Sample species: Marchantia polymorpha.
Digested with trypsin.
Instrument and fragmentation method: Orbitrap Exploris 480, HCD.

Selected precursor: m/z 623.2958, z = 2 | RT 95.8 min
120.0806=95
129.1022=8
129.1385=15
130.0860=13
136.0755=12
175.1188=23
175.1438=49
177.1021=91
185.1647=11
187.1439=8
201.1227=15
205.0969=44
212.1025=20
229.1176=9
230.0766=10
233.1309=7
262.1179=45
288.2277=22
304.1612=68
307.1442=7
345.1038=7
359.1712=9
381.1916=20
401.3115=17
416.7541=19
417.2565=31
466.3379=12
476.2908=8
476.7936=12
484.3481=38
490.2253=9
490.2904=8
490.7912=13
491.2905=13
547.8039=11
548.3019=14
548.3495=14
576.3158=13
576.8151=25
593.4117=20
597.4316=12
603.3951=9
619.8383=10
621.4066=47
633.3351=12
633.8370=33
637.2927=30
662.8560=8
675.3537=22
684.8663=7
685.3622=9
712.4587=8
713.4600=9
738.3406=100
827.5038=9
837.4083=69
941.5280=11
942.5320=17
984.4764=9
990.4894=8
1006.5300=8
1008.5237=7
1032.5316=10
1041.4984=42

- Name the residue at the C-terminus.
  Arginine, R.

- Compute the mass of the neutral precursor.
  With 1.00728 as the proton mass, (m/z − 1.00728) × 2 = 1244.577 Da.

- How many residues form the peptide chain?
  Length: 11 residues.

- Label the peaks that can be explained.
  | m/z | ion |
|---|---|
| 120.0806 | imm. F |
| 175.1188 | y1 |
| 177.1021 | a2 |
| 201.1227 | internal VT |
| 205.0969 | b2 |
| 262.1179 | b3 |
| 304.1612 | y2 |
| 490.2253 | y4 |
| 637.2927 | y5 |
| 738.3406 | y6 |
| 837.4083 | y7 |
| 984.4764 | y8 |
| 1041.4984 | y9 |

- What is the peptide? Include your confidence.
  GFGFVTFADER, probability 99%

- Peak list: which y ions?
  y1, y2, y4, y5, y6, y7, y8 and y9.

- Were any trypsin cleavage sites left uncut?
  Count: 0.